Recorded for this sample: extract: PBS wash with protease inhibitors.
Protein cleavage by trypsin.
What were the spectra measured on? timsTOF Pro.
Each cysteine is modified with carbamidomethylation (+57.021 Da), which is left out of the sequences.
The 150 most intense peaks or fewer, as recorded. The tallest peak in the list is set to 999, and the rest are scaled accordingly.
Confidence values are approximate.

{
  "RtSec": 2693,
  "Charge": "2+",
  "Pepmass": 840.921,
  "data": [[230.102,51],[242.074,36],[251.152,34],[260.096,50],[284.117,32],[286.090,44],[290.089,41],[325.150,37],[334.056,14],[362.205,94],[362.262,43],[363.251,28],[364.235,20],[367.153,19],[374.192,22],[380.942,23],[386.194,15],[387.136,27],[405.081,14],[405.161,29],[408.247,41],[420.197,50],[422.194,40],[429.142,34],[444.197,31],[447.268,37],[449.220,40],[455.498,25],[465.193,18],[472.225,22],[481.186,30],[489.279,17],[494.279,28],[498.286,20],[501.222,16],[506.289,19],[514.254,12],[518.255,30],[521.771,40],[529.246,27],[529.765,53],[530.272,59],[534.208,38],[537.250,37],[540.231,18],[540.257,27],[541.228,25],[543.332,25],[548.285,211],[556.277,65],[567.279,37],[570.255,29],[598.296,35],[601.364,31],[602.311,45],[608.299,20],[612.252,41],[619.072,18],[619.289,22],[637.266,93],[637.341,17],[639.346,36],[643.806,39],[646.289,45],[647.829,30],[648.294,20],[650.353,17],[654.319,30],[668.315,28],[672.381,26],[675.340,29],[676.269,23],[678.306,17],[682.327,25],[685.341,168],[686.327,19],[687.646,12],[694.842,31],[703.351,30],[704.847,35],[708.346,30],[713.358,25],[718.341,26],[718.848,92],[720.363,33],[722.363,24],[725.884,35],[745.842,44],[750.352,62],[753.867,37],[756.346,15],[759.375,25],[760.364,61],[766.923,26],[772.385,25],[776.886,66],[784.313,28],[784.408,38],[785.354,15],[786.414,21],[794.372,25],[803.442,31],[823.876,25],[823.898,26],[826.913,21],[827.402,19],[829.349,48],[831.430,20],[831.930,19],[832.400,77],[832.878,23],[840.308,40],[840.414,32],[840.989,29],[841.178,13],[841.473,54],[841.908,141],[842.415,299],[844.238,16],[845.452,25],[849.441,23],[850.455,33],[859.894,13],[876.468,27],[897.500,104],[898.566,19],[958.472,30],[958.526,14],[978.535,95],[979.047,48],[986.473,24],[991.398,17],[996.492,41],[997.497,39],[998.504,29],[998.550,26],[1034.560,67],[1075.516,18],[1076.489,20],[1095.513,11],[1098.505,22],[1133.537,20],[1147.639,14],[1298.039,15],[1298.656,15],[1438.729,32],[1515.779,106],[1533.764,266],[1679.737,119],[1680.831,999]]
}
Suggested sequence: FPCELHLVHWNTK
Assignment confidence: almost certain, 99%
Monoisotopic mass: 1679.8242 Da; Bond coverage: 10 of 12
Peak annotations: 362.205 = y3; 364.235 = internal-LHL; 387.136 = internal-PCE; 405.161 = b3; 449.220 = b7^2; 530.272 = y4-H2O; 534.208 = b4; 548.285 = y4; 567.279 = b9^2; 668.315 = y5-NH3; 685.341 = y5; 708.346 = b11-H2O^2; 718.848 = y11^2; 784.408 = y6; 832.400 = prec-NH3^2; 897.500 = y7; 996.492 = b8; 997.497 = b8 iso1; 998.504 = b8 iso2; 1034.560 = y8; 1133.537 = b9; 1147.639 = y9; 1515.779 = y12-H2O; 1533.764 = y12; 1680.831 = prec